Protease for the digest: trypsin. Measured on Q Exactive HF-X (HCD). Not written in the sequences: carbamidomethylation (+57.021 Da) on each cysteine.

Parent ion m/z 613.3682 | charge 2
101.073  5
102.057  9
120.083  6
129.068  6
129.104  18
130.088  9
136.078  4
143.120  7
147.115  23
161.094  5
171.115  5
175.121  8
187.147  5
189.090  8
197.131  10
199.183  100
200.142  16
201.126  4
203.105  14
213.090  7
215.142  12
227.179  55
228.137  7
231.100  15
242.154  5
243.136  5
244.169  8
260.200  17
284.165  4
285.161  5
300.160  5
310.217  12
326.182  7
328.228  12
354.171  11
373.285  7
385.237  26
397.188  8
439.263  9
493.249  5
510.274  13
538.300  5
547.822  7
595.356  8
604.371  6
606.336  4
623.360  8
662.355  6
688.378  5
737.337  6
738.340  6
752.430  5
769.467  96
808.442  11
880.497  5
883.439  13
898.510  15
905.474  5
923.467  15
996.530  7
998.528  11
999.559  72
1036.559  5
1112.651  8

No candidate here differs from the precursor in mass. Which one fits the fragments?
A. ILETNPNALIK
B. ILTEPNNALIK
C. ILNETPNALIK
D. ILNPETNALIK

ILTEPNNALIK (B).

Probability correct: 0.99
Peak identities: 102.057 = imm. E, 129.104 = y1-18, 130.088 = y1-17, 147.115 = y1, 187.147 = internal LT-28, 197.131 = internal LT-18, 199.183 = a2, 203.105 = internal TE-28, 213.090 = internal TE-18, 215.142 = internal LT, 227.179 = b2, 231.100 = internal TE, 260.200 = y2, 310.217 = b3-18, 328.228 = b3, 373.285 = y3, 385.237 = y7^2+, 397.188 = internal PNNA, 439.263 = b4-18, 510.274 = internal PNNAL, 547.822 = y10-18^2+, 623.360 = internal PNNALI, 769.467 = y7, 880.497 = y8-18, 898.510 = y8, 999.559 = y9, 1112.651 = y10